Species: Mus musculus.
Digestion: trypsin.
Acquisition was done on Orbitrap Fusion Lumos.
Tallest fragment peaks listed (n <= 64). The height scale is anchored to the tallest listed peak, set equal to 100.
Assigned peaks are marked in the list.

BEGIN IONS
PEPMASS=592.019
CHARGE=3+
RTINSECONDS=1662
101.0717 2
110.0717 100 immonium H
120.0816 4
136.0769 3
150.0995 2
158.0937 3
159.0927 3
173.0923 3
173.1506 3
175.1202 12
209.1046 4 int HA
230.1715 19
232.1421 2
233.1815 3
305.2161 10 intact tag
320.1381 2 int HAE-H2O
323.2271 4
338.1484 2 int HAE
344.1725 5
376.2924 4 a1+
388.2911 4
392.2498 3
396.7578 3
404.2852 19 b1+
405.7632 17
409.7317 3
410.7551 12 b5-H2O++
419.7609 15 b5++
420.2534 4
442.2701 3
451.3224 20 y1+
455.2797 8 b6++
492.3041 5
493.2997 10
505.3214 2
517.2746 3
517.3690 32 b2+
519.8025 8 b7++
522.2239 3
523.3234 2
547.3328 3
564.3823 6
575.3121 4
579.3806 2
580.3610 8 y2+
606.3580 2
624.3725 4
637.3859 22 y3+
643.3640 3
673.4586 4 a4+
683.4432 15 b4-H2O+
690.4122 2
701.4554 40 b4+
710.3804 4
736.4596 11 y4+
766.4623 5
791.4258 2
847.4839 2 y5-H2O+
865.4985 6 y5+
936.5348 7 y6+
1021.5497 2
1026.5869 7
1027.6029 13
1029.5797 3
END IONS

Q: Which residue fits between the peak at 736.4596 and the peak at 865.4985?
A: Between the peaks lies a gap of 129.0389, matching glutamate (E), for which the residue mass is 129.0426.

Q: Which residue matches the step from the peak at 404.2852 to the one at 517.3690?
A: That is a gap of 113.0838, so it matches leucine or isoleucine (L/I) (residue mass 113.0841).

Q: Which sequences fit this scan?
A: (+304.21)-VLPSHAEVGEK(+304.21)
Confidence in the match: 99%

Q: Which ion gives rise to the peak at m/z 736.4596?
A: m/z 736.4596 is due to y4+, that is, the last 4 residues (VGEK), charge 1+.

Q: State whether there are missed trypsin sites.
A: None were missed.

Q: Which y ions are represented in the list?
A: y1, y2, y3, y4, y5 and y6.